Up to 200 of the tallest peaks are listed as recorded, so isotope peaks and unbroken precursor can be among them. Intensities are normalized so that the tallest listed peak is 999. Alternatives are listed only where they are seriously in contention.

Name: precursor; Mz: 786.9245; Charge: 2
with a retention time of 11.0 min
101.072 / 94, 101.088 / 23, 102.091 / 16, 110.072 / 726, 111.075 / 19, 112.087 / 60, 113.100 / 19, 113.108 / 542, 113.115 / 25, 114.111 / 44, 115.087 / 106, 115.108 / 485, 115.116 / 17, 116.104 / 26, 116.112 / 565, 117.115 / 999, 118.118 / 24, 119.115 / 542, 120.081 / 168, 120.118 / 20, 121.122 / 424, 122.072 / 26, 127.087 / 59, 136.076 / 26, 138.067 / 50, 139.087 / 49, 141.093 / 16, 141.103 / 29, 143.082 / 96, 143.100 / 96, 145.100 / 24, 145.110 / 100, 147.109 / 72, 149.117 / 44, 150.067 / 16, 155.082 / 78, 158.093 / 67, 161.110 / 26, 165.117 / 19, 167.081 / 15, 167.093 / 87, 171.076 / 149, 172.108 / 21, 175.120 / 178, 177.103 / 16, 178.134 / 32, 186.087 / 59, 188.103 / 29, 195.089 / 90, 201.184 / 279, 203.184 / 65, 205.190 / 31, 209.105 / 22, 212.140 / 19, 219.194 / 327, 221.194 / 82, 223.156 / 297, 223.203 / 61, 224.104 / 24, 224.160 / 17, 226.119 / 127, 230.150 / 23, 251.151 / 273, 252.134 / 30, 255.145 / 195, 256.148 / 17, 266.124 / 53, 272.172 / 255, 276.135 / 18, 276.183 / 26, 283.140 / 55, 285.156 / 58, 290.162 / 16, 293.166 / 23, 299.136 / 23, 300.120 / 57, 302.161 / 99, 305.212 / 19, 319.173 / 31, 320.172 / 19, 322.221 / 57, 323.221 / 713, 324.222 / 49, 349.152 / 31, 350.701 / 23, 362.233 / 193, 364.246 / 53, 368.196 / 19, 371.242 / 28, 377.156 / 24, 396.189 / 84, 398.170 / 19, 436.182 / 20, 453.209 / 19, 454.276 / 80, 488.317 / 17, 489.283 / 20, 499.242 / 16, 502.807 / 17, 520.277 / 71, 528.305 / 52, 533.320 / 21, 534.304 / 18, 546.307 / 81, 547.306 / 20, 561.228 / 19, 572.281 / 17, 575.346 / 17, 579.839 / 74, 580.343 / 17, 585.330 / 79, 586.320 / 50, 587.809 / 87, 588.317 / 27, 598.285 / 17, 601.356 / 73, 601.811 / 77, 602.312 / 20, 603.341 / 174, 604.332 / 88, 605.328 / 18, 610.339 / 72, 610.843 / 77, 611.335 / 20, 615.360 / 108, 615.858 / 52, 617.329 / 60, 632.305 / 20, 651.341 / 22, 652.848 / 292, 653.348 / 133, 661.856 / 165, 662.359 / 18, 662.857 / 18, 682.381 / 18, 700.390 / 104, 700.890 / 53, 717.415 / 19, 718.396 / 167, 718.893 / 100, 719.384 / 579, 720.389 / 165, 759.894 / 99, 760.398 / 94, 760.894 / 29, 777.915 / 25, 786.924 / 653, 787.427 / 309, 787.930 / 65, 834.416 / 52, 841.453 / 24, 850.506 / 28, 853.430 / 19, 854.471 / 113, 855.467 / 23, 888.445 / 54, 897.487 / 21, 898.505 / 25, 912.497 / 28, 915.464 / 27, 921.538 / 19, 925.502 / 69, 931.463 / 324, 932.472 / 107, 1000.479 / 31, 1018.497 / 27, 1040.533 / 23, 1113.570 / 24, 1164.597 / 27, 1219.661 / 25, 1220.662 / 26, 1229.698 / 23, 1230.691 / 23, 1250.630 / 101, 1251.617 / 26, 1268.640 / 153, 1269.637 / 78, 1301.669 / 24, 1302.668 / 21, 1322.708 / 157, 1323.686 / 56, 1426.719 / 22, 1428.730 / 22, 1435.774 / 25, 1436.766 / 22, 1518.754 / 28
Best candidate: [iTRAQ8plex]-HLSPDGQYVPR [99%]
Formula: C63[13C]7H109N20[15N]O20
Theoretical neutral mass: 1571.8363 Da
Explained intensity: 48%
Precursor neutral mass: 1571.834 Da
What each peak is: 175.120 is y1, 272.172 is y2, 371.242 is y3, 534.304 is y4, 719.384 is y6, 834.416 is y7, 931.463 is y8, 1018.497 is y9, 854.471 is b5, 520.277 is b7^2+, 601.811 is b8^2+, 1301.669 is b9, 651.341 is b9^2+, 158.093 is y1-17, 255.145 is y2-17, 1000.479 is y9-18, 1113.570 is y10-18, 777.915 is precursor-18^2+, 786.924 is precursor^2+, 300.120 is SPD internal, 349.152 is GQY internal, 398.170 is PDGQ internal, 561.228 is PDGQY internal, 101.072 is Q immonium, 110.072 is H immonium, 112.087 is R-17 immonium, 136.076 is Y immonium, 305.212 is whole tag, 113.108 is tag reporter, 113.115 is tag reporter, 114.111 is tag reporter, 115.108 is tag reporter, 115.116 is tag reporter, 116.104 is tag reporter, 116.112 is tag reporter, 117.115 is tag reporter, 118.118 is tag reporter, 119.115 is tag reporter, 120.118 is tag reporter, 121.122 is tag reporter, 111.075 is H immonium isotope, 256.148 is y2-17 isotope, 602.312 is b8^2+ isotope, 720.389 is y6 isotope, 787.427 is precursor^2+ isotope, 787.930 is precursor^2+ 2nd isotope, 932.472 is y8 isotope, 1302.668 is b9 isotope

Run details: Peptides were generated by digestion with trypsin. Note that the instrument was Q Exactive.